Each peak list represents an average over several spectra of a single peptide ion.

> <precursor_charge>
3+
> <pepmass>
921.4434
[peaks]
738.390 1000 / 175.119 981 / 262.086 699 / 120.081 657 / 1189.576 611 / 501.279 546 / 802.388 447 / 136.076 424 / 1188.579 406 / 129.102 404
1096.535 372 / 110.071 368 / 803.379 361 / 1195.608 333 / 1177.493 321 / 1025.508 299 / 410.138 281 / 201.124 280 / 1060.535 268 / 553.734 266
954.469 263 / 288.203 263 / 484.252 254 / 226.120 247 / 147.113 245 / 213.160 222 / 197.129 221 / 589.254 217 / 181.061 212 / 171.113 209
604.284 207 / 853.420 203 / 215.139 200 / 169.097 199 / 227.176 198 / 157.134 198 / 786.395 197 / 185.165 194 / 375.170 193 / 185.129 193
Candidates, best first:
- N(deam)MITGAAQM(ox)DGAILVVAATDGPM(ox)PQTR [50%]
- N(deam)M(ox)ITGAAQMDGAILVVAATDGPM(ox)PQTR [5%]
Positional isomers that this scan does not fully resolve.
Ion assignments (first sequence):
175.119	y1+
484.252	y4-NH3+
501.279	y4+
589.254	b6+
738.390	y7-CH4SO+
802.388	y7+
803.379	y7+ isotope
853.420	y8-CH4SO+
954.469	y9-CH4SO+
1025.508	y10-CH4SO+
1096.535	y11-CH4SO+
1195.608	y12-CH4SO+

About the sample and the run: Material from Escherichia coli was analysed. Ions fragmented via HCD.